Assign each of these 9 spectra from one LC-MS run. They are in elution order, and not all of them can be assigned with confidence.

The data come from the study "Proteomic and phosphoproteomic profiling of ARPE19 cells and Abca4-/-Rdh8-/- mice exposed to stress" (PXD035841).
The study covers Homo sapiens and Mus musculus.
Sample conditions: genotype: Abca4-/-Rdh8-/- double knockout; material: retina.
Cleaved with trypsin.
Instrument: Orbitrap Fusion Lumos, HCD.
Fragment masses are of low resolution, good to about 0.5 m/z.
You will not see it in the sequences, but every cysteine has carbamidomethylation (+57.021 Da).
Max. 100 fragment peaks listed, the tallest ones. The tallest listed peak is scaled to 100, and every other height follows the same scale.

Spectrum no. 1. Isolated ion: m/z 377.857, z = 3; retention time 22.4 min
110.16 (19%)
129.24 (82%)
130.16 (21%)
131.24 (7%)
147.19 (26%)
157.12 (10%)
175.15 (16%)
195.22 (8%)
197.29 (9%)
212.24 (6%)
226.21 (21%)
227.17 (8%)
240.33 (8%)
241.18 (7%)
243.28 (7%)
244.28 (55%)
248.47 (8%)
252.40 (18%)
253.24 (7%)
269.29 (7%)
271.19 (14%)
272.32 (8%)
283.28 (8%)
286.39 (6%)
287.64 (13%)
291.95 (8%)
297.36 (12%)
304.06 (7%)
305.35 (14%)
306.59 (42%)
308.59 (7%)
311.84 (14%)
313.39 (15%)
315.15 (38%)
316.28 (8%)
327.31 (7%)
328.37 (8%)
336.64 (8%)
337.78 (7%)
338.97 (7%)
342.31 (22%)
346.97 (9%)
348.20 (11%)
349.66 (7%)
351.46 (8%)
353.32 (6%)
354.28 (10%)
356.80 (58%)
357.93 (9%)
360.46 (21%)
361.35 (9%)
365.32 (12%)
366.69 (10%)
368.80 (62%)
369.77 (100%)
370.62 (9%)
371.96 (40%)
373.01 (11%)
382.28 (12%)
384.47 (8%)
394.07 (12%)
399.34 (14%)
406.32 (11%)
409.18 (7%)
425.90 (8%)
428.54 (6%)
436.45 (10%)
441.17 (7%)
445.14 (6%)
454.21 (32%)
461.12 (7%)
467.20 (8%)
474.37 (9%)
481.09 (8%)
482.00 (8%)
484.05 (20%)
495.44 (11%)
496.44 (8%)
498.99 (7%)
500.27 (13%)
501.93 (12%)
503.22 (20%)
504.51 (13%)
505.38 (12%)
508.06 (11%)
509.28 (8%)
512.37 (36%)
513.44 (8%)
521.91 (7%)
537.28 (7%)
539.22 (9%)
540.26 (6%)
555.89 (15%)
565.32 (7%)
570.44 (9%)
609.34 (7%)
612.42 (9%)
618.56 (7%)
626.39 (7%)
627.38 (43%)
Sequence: EEIQEIQSR, 0.65
Matched peaks:
y1: 175.15
y4: 503.22
y4 2+: 252.40
y8 2+: 501.93
b4: 500.27
b5 2+: 315.15

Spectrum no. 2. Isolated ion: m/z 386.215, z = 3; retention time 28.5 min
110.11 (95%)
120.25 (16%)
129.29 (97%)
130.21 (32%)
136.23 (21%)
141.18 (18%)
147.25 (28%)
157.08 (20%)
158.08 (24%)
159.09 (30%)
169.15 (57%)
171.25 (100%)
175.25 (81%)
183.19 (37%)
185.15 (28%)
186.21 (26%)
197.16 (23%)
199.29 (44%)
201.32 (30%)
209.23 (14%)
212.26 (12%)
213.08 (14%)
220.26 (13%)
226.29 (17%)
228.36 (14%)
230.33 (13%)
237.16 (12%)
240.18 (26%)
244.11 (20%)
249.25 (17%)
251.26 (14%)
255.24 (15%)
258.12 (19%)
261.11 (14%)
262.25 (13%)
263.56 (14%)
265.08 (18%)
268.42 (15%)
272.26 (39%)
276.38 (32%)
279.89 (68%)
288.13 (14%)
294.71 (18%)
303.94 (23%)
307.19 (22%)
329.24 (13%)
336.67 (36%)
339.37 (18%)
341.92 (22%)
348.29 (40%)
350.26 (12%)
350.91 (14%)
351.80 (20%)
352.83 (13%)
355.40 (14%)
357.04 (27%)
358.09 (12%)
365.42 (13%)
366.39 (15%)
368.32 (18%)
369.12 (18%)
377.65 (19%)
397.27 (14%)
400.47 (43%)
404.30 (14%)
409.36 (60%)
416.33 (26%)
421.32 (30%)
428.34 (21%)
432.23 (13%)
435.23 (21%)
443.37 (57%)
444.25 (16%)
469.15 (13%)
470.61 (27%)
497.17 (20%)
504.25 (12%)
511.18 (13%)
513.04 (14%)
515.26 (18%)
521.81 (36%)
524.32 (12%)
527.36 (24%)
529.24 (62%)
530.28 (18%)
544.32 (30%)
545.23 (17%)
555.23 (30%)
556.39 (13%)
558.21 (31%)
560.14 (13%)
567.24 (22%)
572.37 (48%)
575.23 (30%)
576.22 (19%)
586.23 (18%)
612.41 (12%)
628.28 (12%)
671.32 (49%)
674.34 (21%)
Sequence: KEVELTQGPR, 0.99
Molecular formula: C49H85N15O17; Calculated mass: 1155.6248 Da; Species: Homo sapiens
Matched peaks:
y1: 175.25
y2: 272.26
y5: 558.21
y5 2+: 279.89
y6: 671.32
y6 2+: 336.67
b2: 258.12
b6 2+: 350.91
b8 2+: 443.37
y3 or a3: 329.24

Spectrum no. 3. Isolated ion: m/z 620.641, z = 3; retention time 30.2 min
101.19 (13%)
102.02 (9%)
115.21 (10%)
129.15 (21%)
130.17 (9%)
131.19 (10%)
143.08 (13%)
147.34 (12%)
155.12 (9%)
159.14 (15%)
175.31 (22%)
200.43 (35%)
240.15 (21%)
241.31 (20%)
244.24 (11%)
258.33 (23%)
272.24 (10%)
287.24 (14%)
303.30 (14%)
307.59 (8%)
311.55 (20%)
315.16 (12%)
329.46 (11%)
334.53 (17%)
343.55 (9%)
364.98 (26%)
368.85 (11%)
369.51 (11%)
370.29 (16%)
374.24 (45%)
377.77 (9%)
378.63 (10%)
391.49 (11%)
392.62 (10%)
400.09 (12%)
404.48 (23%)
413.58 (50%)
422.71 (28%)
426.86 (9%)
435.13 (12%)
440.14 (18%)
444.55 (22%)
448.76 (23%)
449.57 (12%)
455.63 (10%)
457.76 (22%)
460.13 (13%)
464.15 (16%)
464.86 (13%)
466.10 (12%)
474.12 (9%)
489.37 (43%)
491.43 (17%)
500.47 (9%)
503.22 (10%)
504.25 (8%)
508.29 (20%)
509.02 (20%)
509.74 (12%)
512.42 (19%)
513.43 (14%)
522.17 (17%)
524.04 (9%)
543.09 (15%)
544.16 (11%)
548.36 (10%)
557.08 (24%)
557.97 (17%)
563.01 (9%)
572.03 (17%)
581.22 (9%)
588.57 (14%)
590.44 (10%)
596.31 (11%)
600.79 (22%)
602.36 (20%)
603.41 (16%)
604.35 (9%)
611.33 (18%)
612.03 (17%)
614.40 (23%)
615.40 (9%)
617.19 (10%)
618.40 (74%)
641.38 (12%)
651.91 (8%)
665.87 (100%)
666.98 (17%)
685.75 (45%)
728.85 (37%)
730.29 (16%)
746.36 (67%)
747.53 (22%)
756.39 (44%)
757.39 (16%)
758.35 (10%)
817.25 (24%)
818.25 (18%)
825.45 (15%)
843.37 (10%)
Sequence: AEAENEAEAKAEAKAEAK, 0.55
Matched peaks:
y7: 746.36
y10 2+: 509.02
b3: 272.24
y7 13C: 747.53

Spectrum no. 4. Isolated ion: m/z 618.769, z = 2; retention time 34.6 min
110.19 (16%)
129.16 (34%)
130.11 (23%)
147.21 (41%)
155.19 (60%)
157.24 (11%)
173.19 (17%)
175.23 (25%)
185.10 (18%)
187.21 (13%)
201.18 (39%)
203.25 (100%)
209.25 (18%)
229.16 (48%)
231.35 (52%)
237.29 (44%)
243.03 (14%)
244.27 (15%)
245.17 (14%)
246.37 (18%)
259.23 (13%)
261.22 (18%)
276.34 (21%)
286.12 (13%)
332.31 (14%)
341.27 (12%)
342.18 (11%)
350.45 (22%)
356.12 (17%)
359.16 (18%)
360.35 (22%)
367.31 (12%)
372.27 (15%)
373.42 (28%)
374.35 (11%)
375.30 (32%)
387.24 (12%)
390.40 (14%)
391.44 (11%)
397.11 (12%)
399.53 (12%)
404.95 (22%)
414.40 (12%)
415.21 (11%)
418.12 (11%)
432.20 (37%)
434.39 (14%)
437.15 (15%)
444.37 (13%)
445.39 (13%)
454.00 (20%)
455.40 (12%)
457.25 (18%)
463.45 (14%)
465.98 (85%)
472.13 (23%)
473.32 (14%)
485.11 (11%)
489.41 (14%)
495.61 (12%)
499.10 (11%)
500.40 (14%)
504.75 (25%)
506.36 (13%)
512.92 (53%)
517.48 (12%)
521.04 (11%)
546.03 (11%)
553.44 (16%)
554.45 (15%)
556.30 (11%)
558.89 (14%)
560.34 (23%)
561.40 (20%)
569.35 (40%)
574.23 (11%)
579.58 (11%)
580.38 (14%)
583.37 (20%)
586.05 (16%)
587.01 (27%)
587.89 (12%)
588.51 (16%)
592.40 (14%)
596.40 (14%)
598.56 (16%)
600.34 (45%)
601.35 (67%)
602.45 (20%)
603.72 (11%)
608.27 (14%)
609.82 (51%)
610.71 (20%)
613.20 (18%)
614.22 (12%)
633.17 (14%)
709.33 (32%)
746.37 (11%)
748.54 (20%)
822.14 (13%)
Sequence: VMEEDEEVEK, 0.99
Molecular formula: C50H81N11O23S; Calculated mass: 1235.5227 Da; Species: Mus musculus
Matched peaks:
y1: 147.21
y2: 276.34
y3: 375.30
y6: 748.54
y9 2+: 569.35
b2: 231.35
b3: 360.35
b4: 489.41
y1-H2O: 129.16
a2: 203.25
a3: 332.31
parent-H2O 2+: 609.82

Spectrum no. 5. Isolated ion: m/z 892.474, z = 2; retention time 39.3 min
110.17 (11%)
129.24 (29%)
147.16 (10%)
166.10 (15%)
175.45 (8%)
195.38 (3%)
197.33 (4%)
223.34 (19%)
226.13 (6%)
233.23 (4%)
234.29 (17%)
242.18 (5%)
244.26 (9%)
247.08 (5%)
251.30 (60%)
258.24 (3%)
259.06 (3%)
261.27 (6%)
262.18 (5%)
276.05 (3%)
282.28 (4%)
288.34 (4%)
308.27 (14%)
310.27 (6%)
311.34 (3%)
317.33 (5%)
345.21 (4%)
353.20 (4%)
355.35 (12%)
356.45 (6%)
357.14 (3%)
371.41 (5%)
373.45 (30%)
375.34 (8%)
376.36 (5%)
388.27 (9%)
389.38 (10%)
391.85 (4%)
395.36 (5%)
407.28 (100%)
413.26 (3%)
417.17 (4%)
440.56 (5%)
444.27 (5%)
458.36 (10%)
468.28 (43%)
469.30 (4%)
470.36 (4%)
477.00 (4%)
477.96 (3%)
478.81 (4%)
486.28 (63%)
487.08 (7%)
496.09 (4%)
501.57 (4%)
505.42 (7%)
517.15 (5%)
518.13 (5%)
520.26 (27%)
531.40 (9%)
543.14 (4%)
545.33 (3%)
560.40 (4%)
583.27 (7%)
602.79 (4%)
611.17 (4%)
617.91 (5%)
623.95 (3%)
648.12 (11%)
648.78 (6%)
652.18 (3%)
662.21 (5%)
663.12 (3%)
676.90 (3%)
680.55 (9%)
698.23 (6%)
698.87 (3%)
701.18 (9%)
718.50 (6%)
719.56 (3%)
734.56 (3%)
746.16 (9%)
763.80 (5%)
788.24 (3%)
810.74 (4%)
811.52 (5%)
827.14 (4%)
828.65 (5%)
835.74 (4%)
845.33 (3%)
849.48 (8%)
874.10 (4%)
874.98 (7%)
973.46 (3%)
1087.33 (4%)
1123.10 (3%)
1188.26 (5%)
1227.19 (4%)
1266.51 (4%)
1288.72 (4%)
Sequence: LHGSTTTLQGSGISAPTR, 0.99
Molecular formula: C74H126N24O27; Calculated mass: 1782.9224 Da; Species: Mus musculus
Matched peaks:
y3: 373.45
y4: 444.27
y5: 531.40
y13: 1288.72
b2: 251.30
b3: 308.27
b4: 395.36
b8: 811.52
y2-H2O: 258.24
y3-H2O: 355.35
b2-H2O: 233.23
b7-H2O: 680.55
b16-H2O 2+: 746.16
a2: 223.34
a5: 468.28
immonium H: 110.17

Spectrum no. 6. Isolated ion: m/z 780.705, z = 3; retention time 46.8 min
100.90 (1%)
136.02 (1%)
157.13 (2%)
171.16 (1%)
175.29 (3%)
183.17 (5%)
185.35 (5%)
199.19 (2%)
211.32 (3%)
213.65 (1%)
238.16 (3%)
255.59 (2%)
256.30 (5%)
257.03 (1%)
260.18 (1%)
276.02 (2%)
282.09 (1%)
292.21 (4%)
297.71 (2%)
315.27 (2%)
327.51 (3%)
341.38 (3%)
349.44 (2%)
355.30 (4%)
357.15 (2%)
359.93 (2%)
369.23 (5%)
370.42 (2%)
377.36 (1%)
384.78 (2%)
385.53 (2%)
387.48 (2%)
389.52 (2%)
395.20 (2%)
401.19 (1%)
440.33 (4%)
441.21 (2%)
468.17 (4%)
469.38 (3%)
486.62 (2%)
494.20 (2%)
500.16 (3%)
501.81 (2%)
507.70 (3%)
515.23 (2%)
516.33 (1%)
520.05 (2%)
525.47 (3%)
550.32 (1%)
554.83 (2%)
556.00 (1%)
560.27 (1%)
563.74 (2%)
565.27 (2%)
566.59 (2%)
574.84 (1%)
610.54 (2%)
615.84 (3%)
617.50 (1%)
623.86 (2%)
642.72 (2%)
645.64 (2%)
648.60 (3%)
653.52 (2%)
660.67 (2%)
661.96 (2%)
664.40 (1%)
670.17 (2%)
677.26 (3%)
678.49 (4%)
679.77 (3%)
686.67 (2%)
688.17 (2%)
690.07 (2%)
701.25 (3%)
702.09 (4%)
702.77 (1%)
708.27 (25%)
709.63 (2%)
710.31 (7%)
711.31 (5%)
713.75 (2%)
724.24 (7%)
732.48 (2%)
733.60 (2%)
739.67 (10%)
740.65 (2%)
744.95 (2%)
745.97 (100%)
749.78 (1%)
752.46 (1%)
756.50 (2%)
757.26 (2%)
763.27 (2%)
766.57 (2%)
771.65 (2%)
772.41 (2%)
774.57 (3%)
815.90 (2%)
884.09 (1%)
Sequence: QAGLLAVMAQM(ox)GCYVPAEVCR, 0.25; or QAGLLAVM(ox)AQMGCYVPAEVCR, 0.20
Matched peaks, taking the likeliest candidate:
b7: 653.52

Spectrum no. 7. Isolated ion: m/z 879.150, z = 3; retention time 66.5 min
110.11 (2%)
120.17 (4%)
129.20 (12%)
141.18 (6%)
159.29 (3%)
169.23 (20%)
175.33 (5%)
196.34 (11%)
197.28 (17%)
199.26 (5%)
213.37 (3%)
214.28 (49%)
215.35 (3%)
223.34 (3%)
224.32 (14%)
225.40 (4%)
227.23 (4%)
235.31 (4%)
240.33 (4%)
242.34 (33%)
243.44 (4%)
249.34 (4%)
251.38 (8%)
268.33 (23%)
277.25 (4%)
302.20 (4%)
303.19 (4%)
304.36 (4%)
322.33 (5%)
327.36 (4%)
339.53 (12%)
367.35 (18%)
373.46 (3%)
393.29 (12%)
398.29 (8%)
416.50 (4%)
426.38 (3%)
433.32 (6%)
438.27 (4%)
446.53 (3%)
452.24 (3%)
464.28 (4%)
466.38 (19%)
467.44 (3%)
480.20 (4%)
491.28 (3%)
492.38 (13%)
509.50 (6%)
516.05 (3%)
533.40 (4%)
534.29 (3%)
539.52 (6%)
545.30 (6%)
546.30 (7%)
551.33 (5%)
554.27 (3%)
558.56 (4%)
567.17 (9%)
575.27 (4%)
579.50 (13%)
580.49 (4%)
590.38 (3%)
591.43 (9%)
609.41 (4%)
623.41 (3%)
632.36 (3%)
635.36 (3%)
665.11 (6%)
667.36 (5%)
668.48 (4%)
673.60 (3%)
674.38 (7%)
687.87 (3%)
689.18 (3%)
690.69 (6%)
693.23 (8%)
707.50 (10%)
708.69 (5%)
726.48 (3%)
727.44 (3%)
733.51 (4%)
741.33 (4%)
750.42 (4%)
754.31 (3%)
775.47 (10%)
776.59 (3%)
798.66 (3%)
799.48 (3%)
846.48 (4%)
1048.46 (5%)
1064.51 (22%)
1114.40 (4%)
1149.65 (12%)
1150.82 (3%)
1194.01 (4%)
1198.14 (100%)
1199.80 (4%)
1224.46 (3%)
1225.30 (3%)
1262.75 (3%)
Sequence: QLPAVVVLKPGGDVLTSDATEEIQR, 0.99
Molecular formula: C115H195N31O39; Calculated mass: 2634.4228 Da; Species: Mus musculus
Matched peaks:
y2: 303.19
y4: 545.30
y5: 674.38
y6: 775.47
y7: 846.48
y10: 1149.65
y11: 1262.75
y20 2+: 1064.51
y23 2+: 1198.14
b2: 242.34
b5: 509.50
b7: 707.50
y3-H2O: 398.29
b2-H2O: 224.32
b4-NH3: 393.29
b5-NH3: 492.38
b6-NH3: 591.43
a2: 214.28
b7 13C: 708.69
y6 13C: 776.59
y10 13C: 1150.82

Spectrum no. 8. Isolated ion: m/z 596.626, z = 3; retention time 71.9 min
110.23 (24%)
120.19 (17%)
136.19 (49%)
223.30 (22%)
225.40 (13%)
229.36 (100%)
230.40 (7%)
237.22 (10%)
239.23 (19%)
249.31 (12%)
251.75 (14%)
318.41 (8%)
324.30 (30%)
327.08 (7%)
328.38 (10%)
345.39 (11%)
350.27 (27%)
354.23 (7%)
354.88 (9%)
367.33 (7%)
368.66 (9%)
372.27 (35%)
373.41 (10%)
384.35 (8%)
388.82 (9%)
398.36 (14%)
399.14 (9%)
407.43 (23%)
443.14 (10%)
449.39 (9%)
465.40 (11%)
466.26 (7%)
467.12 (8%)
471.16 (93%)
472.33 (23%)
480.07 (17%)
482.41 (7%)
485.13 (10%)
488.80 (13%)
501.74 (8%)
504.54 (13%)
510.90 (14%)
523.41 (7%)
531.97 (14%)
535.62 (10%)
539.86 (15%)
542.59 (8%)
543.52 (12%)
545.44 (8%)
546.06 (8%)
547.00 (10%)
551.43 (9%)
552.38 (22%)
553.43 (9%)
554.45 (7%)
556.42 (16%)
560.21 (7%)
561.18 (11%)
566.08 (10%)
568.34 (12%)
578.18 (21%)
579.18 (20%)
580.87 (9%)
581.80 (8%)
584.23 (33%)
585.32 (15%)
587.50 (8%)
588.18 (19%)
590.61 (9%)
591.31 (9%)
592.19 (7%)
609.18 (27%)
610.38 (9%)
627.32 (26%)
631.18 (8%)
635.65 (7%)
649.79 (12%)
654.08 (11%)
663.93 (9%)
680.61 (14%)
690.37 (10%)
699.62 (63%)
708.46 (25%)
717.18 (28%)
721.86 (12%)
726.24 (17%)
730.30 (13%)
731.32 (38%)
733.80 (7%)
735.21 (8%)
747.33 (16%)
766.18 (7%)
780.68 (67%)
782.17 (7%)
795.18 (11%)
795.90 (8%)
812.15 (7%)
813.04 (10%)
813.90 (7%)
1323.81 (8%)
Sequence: EQDVVQGWRETSPTR, 0.90
Molecular formula: C75H118N24O27; Calculated mass: 1786.8598 Da; Species: Mus musculus
Matched peaks:
y5: 561.18
y6: 690.37
y9 2+: 545.44
y10 2+: 609.18
y13 2+: 766.18
b12 2+ or y12 2+: 708.46

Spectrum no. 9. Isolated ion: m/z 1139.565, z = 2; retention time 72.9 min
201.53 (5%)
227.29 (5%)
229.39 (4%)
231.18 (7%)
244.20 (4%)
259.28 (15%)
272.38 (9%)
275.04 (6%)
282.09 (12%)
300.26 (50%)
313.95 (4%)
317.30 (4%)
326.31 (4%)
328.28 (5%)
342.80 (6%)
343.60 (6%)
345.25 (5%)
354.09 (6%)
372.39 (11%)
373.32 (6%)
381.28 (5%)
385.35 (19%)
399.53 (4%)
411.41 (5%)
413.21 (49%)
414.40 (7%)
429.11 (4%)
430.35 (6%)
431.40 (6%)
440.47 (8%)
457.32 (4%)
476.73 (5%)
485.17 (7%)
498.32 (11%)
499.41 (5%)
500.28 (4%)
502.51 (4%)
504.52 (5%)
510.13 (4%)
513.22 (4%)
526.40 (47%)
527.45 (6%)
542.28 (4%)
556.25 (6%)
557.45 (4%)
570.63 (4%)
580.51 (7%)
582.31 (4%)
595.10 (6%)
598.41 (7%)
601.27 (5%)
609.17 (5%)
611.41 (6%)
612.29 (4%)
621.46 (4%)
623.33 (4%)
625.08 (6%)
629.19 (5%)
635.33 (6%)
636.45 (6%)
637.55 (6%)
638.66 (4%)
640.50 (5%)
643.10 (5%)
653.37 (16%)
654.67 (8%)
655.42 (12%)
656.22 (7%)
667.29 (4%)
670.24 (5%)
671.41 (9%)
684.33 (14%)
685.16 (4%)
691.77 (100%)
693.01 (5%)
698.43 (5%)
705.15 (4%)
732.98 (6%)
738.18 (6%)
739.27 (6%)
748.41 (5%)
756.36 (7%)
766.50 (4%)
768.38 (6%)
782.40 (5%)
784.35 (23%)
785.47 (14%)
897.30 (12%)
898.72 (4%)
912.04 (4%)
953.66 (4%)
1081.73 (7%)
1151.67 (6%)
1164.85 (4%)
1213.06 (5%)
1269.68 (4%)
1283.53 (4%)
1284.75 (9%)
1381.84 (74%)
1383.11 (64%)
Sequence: EELPSDLLPPTSSPMPSPMPR, 0.99
Molecular formula: C99H160N24O33S2; Calculated mass: 2277.1021 Da
Matched peaks:
y2: 272.38
y6: 684.33
y12: 1284.75
y13: 1381.84
y13 2+: 691.77
b2: 259.28
b3: 372.39
b5: 556.25
b6: 671.41
b7: 784.35
y3-H2O: 385.35
b6-H2O: 653.37
b7-H2O: 766.50
a2: 231.18
y6 13C: 685.16
b7 13C: 785.47